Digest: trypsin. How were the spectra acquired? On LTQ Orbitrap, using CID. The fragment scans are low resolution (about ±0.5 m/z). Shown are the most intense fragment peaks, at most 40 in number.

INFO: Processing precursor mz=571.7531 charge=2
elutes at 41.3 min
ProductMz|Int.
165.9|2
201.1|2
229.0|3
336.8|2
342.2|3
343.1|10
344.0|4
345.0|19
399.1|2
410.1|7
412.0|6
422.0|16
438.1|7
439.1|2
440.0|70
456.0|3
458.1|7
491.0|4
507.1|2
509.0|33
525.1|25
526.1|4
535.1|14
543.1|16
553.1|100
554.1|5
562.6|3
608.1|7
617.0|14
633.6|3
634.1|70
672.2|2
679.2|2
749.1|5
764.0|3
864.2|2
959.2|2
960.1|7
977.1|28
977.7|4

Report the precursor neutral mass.
1141.492 Da = 2 × (m/z − 1.00728).

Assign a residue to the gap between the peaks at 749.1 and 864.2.
Taking the difference yields 115.1, in agreement with aspartate (D), residue mass 115.0.

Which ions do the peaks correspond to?
m/z 165.9: y1
m/z 509.0: y4
m/z 608.1: y5
m/z 679.2: y6
m/z 535.1: b5
m/z 634.1: b6
m/z 749.1: b7
m/z 864.2: b8
m/z 977.1: b9
m/z 491.0: y4-H2O
m/z 617.0: b6-NH3
m/z 959.2: b9-H2O
m/z 960.1: b9-NH3
m/z 562.6: p-H2O^2

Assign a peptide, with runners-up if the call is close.
AYDNAVDDLF, probability 99%

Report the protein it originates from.
YqjG-type gamma-glutamylcysteinyl-hydroquinonereductase (VNG_2281C, Q9HN26, Halobacterium salinarum), residues 196 to 205.

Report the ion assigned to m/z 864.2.
The peak at m/z 864.2 is the ion b8, which here means the first 8 residues (AYDNAVDD), charge 1+.

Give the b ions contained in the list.
b5, b6, b7, b8 and b9.

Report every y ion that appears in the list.
y1, y4, y5 and y6.